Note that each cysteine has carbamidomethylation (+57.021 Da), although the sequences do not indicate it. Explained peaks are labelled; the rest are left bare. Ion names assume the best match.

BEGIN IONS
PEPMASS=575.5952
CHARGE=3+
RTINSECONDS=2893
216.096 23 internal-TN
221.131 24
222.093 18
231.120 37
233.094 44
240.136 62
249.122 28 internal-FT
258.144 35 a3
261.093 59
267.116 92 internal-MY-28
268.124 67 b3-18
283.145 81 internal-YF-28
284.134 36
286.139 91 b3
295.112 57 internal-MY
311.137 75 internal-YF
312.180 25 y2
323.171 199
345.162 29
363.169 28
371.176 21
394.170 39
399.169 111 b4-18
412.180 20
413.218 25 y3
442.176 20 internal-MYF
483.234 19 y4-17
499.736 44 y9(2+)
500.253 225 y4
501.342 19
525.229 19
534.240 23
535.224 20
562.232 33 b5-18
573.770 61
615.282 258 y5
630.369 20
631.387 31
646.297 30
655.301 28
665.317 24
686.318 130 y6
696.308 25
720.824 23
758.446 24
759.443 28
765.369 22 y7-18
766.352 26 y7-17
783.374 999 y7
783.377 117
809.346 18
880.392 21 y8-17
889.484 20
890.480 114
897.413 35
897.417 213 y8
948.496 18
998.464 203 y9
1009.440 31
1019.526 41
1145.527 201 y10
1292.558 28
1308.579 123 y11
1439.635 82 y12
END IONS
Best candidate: EGVMYFTNPADSTHR
Confidence: very strong
Mods: none; Calculated monoisotopic mass: 1723.7624 Da; Mass error: +0.8 ppm; Intensity explained: 70%; Cleavages seen: 11 of 14; Measured neutral mass: 1723.764 Da

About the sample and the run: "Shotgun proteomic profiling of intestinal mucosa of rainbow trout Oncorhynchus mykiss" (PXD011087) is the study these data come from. The material is from Oncorhynchus mykiss. Recorded for this sample: material: posterior intestinal mucosa; treatment: Yersinia ruckeri biotype 2 (A7959-11) bath exposure; time: 3 days post exposure; extract: FASP tryptic digest. The proteins had been digested by trypsin. Analysis was carried out on TripleTOF 5600.